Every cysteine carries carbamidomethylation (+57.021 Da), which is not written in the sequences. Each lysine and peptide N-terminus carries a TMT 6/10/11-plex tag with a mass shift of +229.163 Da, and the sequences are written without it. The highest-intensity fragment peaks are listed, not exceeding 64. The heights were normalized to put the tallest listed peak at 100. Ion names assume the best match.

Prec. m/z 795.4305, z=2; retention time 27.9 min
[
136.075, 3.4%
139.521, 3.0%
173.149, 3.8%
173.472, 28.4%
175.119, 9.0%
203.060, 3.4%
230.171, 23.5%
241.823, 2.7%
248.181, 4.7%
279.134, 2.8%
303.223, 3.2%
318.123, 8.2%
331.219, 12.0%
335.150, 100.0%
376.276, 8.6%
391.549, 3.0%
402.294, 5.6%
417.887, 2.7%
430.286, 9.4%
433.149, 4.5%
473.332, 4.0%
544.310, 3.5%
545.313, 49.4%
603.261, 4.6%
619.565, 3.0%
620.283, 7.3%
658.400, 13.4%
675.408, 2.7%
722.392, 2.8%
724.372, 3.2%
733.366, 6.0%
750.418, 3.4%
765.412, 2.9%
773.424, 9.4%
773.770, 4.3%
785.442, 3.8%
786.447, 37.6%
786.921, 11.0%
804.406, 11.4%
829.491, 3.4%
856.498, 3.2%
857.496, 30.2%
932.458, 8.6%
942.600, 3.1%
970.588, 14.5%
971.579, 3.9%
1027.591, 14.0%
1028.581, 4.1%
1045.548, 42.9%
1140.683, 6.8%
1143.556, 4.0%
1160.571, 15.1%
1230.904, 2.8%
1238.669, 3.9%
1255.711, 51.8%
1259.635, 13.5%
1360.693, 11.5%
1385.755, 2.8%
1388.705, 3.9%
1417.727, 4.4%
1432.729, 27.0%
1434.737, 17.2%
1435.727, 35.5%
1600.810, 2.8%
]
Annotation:
  175.12 y1 +R
  335.15 y2 +C
  620.28 y5 +GLD
  733.37 y6 +L
  804.41 y7 +A
  932.46 y8 +Q
  1045.55 y9 +L
  1160.57 y10 +D
  1259.64 y11 +V
  331.22 b1 +T
  430.29 b2 +V
  545.31 b3 +D
  658.40 b4 +L
  786.45 b5 +Q
  857.50 b6 +A
  970.59 b7 +L
  1027.59 b8 +G
  1140.68 b9 +L
  1255.71 b10 +D
  318.12 y2-17
  433.15 y3-17
  603.26 y5-17
  1143.56 y10-17
  1238.67 b10-17
  303.22 a1
  402.29 a2
  786.92 precursor-17^2+
  230.17 whole tag
Putative peptide: TVDLQALGLDCR
Confidence in the match: near certain
Mods: only the fixed ones
Calculated mass: 1588.8446 Da
Share of listed intensity explained: 69%
Bond coverage: 11 of 11
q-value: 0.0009
Protein: Glycoside-hydrolase family GH114 TIM-barrel domain-containing protein (CHLRE_06g307650v5, A0A2K3DRG0)
Position in protein: 684-695
Precursor neutral mass: 1588.846 Da
Stretches of unproven order: none

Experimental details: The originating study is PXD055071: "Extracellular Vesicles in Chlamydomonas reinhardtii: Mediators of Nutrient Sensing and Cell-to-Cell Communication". The sample comes from Chlamydomonas reinhardtii. Sample conditions: material: extracellular vesicles from culture medium. Proteins were subjected to digestion with trypsin. Setup: Orbitrap Fusion, HCD.